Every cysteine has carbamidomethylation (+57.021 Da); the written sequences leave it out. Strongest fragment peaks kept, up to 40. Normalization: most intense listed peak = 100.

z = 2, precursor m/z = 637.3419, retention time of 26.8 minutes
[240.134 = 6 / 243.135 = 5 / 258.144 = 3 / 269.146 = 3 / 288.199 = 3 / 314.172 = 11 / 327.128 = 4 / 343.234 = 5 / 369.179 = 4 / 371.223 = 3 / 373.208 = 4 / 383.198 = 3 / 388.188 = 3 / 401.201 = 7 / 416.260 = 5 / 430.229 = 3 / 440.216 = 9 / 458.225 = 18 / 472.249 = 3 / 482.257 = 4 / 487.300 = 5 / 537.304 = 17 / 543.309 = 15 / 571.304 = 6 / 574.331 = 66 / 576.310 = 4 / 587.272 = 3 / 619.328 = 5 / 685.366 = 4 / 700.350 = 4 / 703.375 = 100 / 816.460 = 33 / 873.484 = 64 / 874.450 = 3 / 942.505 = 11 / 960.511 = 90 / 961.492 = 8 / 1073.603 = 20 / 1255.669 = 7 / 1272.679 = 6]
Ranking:
* AEISGIESAQIR: 99%
Mods: none; Monoisotopic mass: 1272.6674 Da; Share of listed intensity explained: 87%; Bonds covered: 9 of 11; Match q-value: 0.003; Species: Brucella abortus; Neutral mass: 1272.669 Da; Specificity: one end was not made by the enzyme
Identified fragments: y2 at 288.199 | y3 at 416.260 | y4 at 487.300 | y5 at 574.331 | y6 at 703.375 | y7 at 816.460 | y8 at 873.484 | y9 at 960.511 | y10 at 1073.603 | y10(2+) at 537.304 | b3 at 314.172 | b4 at 401.201 | b5 at 458.225 | b6 at 571.304 | b7 at 700.350 | y6-H2O at 685.366 | y9-H2O at 942.505 | y9-NH3(2+) at 472.249 | b4-H2O at 383.198 | b5-H2O at 440.216 | a4 at 373.208 | a5 at 430.229 | internal ISG-H2O at 240.134 | internal EI at 243.135 | internal ISG at 258.144

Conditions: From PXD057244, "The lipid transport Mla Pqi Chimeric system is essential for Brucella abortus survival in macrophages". Sample source (organism): Brucella abortus. The sample: material: cell lysate; extract: Strep-tag affinity pull-down of MpcA (MagStrep XT beads). The digesting enzyme was trypsin. Note that the instrument was timsTOF Pro.